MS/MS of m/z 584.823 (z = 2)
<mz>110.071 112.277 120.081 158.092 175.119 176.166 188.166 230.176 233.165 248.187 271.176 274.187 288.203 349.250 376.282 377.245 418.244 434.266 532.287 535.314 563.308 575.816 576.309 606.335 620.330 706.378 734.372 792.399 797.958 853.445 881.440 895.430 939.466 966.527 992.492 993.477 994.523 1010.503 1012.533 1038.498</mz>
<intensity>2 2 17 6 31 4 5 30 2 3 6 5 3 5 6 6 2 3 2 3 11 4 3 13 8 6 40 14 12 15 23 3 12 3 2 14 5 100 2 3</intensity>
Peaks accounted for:
mz,ion
120.081,Imm-F
158.092,y1-NH3
175.119,y1
271.176,y2-NH3
288.203,y2
349.250,a1
377.245,b1
418.244,y3-NH3
434.266,b2
532.287,y4-NH3
535.314,a3
563.308,b3
575.816,precursor-H2O^2
576.309,precursor-NH3^2
606.335,y5
620.330,b4
706.378,a5
734.372,b5
792.399,y7
853.445,a6
881.440,b6
966.527,a7
994.523,b7
Likeliest peptide: (+229.16)-FGEGNFLR (secure, 99%)
Chemical formula: C51[13C]4H82N13[15N]O14 | Theoretical neutral mass: 1167.6239 Da | Bond coverage: 7 of 7 | Species: Escherichia coli

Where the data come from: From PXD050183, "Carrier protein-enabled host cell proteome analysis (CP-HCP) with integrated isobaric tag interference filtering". This sample is of Escherichia coli origin. The sample: strain: DH5-alpha; material: cell lysate digest; medium: LB broth. The digesting enzyme was trypsin. Mass spectrometer: Orbitrap Fusion. Fragmentation method: HCD.